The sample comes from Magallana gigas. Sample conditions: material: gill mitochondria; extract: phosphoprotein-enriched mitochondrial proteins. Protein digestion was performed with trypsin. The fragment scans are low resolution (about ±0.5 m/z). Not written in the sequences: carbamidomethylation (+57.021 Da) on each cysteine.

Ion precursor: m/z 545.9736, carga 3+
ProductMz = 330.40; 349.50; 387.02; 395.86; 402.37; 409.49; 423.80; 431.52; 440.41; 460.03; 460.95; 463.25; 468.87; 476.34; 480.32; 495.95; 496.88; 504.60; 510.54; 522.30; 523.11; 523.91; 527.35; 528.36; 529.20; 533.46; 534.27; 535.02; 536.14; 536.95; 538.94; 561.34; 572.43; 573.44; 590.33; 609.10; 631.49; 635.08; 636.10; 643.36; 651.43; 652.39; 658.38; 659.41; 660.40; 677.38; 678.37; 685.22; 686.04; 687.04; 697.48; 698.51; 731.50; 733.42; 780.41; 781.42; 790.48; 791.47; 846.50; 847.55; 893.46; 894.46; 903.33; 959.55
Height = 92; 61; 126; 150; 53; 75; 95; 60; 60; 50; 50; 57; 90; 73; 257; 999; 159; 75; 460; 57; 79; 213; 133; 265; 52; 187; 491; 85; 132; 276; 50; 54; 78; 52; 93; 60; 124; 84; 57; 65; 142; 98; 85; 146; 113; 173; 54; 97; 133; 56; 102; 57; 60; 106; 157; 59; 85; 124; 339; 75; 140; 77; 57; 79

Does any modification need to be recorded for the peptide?
No, nothing to report.

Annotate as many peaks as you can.
m/z 423.80: b8²⁺
m/z 523.91: b10²⁺
m/z 572.43: y5-H2O
m/z 590.33: y5
m/z 643.36: b6-NH3
m/z 658.38: b13-H2O²⁺
m/z 659.41: y6-H2O
m/z 677.38: y6
m/z 678.37: y6 isotope
m/z 731.50: b14²⁺
m/z 790.48: y7
m/z 846.50: b8
m/z 959.55: b9

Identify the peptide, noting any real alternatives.
KPSVFTEGISSISKR (prob. 0.99)

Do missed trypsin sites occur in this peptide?
The number of missed sites is 1: after K14.

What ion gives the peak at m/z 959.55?
m/z 959.55 is labelled b9, which refers to the first 9 residues (KPSVFTEGI), charge 1+.